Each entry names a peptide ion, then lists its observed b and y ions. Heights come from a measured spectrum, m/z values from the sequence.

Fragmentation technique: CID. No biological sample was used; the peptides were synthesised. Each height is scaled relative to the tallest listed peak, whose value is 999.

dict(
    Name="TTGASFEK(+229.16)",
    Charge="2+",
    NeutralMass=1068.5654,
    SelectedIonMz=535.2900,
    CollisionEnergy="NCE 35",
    mz_array=[203.103,260.124,331.161,370.213,376.276,405.732,418.193,434.242,484.766,505.318,565.262,652.387,694.304,739.419,810.456,867.477],
    intensity_array=[80,80,260,80,609,30,160,310,90,999,160,659,110,769,80,320],
    annotation=["b_2","b_3","b_4","y_4(2+)","y_1","y_5(2+)","b_5","y_6(2+)","y_7(2+)","y_2","b_6","y_3","b_7","y_4","y_5","y_6"]
)

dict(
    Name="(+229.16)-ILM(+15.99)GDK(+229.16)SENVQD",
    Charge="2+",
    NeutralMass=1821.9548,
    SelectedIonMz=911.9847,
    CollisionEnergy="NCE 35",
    mz_array=[343.254,456.338,475.215,566.844,582.291,603.374,604.257,610.801,660.395,674.881,684.319,691.289,731.902,740.861,775.422,781.437,845.466,1048.547,1132.680,1163.574,1219.712,1220.596,1348.755,1367.631,1462.798,1480.715,1561.866],
    intensity_array=[220,198,11,55,11,77,44,55,55,285,33,22,505,33,582,856,680,999,33,33,22,176,33,66,33,99,11],
    annotation=["b_1","b_2","y_4","b_6(2+)","y_8(2+)","b_3","y_5","y_9(2+)","b_4","b_8(2+)","y_10(2+)","y_6","b_9(2+)","y_11(2+)","b_5","b_10(2+)","b_11(2+)","y_7","b_6","y_8","b_7","y_9","b_8","y_10","b_9","y_11","b_10"]
)

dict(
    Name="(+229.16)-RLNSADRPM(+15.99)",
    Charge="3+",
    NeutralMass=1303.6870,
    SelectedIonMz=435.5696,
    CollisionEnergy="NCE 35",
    mz_array=[263.106,386.271,403.677,419.207,443.751,521.801,534.234,570.328],
    intensity_array=[250,999,749,250,749,500,250,500],
    annotation=["y_2","b_1","y_7(2+)","y_3","b_6(2+)","b_7(2+)","y_4","b_8(2+)"]
)

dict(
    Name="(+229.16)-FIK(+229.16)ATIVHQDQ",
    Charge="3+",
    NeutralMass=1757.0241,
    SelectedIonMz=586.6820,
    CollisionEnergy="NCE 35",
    mz_array=[262.103,377.239,390.162,459.812,490.323,510.336,527.221,566.878,616.413,626.289,634.862,684.942,691.404,748.971,806.485,1231.818],
    intensity_array=[17,17,34,51,68,119,85,237,999,17,17,491,34,85,136,34],
    annotation=["y_2","b_1","y_3","b_4(2+)","b_2","b_5(2+)","y_4","b_6(2+)","b_7(2+)","y_5","y_9(2+)","b_8(2+)","y_10(2+)","b_9(2+)","b_10(2+)","b_7"]
)

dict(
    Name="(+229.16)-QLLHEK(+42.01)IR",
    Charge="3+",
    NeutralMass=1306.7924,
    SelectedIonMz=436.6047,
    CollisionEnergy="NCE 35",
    mz_array=[175.119,288.203,358.229,361.232,362.709,419.251,425.753,458.309,471.313,475.793,510.806,567.348,584.397,587.351,721.456,724.410,837.494],
    intensity_array=[60,60,140,350,779,60,200,370,569,20,270,100,939,999,30,360,10],
    annotation=["y_1","y_2","b_1","b_4(2+)","y_5(2+)","y_6(2+)","b_5(2+)","y_3","b_2","y_7(2+)","b_6(2+)","b_7(2+)","b_3","y_4","b_4","y_5","y_6"]
)